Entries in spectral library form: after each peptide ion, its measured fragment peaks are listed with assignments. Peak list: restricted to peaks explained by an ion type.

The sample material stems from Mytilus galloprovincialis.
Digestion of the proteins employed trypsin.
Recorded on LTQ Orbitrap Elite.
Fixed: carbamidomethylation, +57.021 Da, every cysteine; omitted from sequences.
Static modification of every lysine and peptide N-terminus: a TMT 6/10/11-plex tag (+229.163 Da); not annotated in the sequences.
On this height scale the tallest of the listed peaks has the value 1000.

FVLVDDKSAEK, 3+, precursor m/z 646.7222
230.170 <1000> (whole tag),
349.244 <155> (a1),
376.275 <192> (y1),
377.239 <289> (b1),
448.313 <66> (a2),
476.307 <197> (b2),
505.318 <58> (y2),
576.357 <88> (y3),
589.391 <225> (b3),
663.389 <136> (y4),
688.460 <84> (b4),
803.486 <140> (b5),
918.516 <152> (b6),
1250.690 <73> (y7),
1561.911 <59> (y10),
1938.149 <61> (parent)
Confidence: firm

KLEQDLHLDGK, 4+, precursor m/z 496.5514
110.071 <1000> (imm. H),
223.156 <81> (int. LH-CO),
230.170 <243> (whole tag),
251.150 <96> (int. LH),
366.178 <22> (int. DLH),
376.276 <68> (y1),
415.282 <18> (b3^2),
433.298 <317> (y2),
548.325 <578> (y3),
661.408 <433> (y4),
798.465 <55> (y5),
829.552 <19> (b3),
1072.641 <489> (b5)
Confidence: firm

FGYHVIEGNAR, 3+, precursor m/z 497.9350
110.071 <1000> (imm. H),
120.081 <147> (imm. F),
136.076 <75> (imm. Y),
158.092 <74> (y1-NH3),
175.119 <370> (y1),
230.170 <304> (whole tag),
377.239 <61> (b1),
406.265 <37> (a2),
417.221 <149> (y4),
434.260 <334> (b2),
546.264 <224> (y5),
569.330 <446> (a3),
597.324 <846> (b3),
659.348 <375> (y6),
706.385 <78> (a4),
734.383 <65> (b4),
758.417 <242> (y7)
Confidence: firm

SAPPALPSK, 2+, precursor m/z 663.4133
169.097 <121> (int. AP),
230.170 <777> (whole tag),
266.150 <118> (int. APP),
289.208 <126> (a1),
317.202 <318> (b1),
360.244 <298> (a2),
370.226 <66> (b2-H2O),
376.276 <177> (y1),
379.234 <151> (int. PPAL),
388.239 <456> (b2),
463.308 <60> (y2),
485.291 <74> (b3),
560.360 <1000> (y3),
625.384 <72> (a5),
653.383 <287> (b5),
673.443 <204> (y4),
744.476 <106> (y5),
766.466 <160> (b6),
841.535 <256> (y6),
938.585 <611> (y7)
Confidence: firm

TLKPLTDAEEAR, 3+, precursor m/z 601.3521
102.055 <105> (imm. E),
112.087 <75> (imm. R-NH3),
158.092 <120> (y1-NH3),
175.119 <298> (y1),
230.170 <969> (whole tag),
246.156 <367> (y2),
331.217 <185> (b1),
375.198 <136> (y3),
444.302 <120> (b2),
575.278 <646> (y5),
690.304 <84> (y6),
791.350 <134> (y7),
904.441 <77> (y8),
1001.490 <1000> (y9)
Confidence: firm